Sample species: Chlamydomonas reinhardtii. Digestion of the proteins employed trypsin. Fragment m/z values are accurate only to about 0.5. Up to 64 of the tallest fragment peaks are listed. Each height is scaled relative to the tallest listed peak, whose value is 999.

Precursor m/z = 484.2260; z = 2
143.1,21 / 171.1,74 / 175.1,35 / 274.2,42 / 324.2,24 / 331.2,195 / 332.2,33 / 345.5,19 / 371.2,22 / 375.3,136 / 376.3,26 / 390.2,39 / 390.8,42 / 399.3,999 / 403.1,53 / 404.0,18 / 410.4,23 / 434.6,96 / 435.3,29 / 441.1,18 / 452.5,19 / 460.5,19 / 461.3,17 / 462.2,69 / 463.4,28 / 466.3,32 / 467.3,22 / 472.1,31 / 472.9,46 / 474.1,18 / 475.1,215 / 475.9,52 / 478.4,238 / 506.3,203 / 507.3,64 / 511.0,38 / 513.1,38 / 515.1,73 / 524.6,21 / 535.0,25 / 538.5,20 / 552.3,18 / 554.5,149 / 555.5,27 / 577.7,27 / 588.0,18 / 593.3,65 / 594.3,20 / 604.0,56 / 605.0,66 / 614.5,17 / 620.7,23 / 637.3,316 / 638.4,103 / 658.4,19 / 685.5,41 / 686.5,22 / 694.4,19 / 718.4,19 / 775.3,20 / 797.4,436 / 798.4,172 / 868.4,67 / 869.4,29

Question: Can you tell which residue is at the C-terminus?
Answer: Arginine [R].

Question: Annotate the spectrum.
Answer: 143.1 [a2+], 171.1 [b2+], 175.1 [y1+], 274.2 [y2+], 331.2 [b3+], 375.3 [y3+], 376.3 [y3+ M+1], 399.3 [y6++], 434.6 [y7++], 462.2 [b4+], 463.4 [b4+ M+1], 475.1 [parent-H2O++], 506.3 [y4+], 507.3 [y4+ M+1], 593.3 [b5+], 594.3 [b5+ M+1], 637.3 [y5+], 638.4 [y5+ M+1], 694.4 [b6+], 797.4 [y6+], 798.4 [y6+ M+1], 868.4 [y7+], 869.4 [y7+ M+1]

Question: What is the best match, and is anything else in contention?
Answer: VAC(+57.02)MMTVR, 99%